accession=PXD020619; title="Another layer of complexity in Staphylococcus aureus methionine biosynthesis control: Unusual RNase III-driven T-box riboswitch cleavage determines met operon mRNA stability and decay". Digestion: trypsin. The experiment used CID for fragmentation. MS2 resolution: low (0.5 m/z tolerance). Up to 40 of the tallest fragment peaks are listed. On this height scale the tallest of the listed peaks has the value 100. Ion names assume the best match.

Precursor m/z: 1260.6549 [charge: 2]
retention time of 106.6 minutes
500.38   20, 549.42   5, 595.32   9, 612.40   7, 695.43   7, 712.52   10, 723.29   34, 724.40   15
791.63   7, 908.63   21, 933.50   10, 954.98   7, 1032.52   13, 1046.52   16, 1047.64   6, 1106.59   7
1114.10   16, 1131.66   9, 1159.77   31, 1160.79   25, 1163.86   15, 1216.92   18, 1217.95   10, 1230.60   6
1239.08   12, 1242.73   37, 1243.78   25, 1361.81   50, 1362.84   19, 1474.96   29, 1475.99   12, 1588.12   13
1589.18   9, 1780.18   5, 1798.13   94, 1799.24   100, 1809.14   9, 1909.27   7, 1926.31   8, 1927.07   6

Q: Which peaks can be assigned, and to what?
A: 500.38 (y4); 712.52 (y6 +PD); 908.63 (y8 +PV); 1106.59 (y10 +PT); 1163.86 (y11 +G); 1361.81 (y13 +TP); 1474.96 (y14 +L); 1588.12 (y15 +L); 1798.13 (y17 +PL); 1926.31 (y18 +Q); 1032.52 (y19++ +H); 595.32 (b4); 723.29 (b5 +Q); 933.50 (b7 +PL); 1046.52 (b8 +L); 1159.77 (b9 +L); 1809.14 (b16); 1780.18 (y17-H2O); 1909.27 (y18-NH3); 1242.73 (b10-H2O); 1131.66 (a9); 724.40 (b5 13C); 1047.64 (b8 13C); 1160.79 (b9 13C); 1362.84 (y13 13C); 1475.99 (y14 13C); 1589.18 (y15 13C); 1799.24 (y17 13C)

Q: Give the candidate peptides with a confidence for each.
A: MYYHQPLLLTPGPTPVPDAIMR[Label:13C(6)15N(4)] 99%

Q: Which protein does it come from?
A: Aminotransferase, class V (NWMN_1616, A0A0H3K8Z8), residues 1 to 22.

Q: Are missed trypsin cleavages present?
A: Zero.

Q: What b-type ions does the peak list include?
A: b4, b5, b7, b8, b9 and b16.

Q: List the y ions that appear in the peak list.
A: y4, y6, y8, y10, y11, y13, y14, y15, y17, y18 and y19.